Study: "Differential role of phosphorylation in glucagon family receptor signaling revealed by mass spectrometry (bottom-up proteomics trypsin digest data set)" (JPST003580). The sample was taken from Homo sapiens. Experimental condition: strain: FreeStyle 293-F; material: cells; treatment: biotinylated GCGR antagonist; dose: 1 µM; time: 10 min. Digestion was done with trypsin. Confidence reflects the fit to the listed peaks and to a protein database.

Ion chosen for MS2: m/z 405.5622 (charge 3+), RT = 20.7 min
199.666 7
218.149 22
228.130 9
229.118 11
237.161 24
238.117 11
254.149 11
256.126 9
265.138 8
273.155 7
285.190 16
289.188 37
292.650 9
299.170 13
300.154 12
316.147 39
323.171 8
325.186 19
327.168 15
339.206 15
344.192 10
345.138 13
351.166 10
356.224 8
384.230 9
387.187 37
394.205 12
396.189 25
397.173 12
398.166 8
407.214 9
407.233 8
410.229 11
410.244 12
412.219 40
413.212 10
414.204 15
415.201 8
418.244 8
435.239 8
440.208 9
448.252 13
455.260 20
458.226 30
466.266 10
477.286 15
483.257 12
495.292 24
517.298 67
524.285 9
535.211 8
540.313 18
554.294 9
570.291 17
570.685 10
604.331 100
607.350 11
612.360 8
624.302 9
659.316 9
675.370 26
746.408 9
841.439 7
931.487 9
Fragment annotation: y2 +AK at 218.149, y3 +A at 289.188, y5 +ID at 517.298, y6 +S at 604.331, y7 +A at 675.370, y8 +A at 746.408, b2 +(cam)-VK at 285.190, b5 +PSA at 540.313, y4-17 at 387.187, internal IDA at 300.154, internal PSAA at 327.168
Proposed peptide: (cam)-VKPSAASIDAAK
Confidence in the match: moderate
Measured neutral mass: 1213.665 Da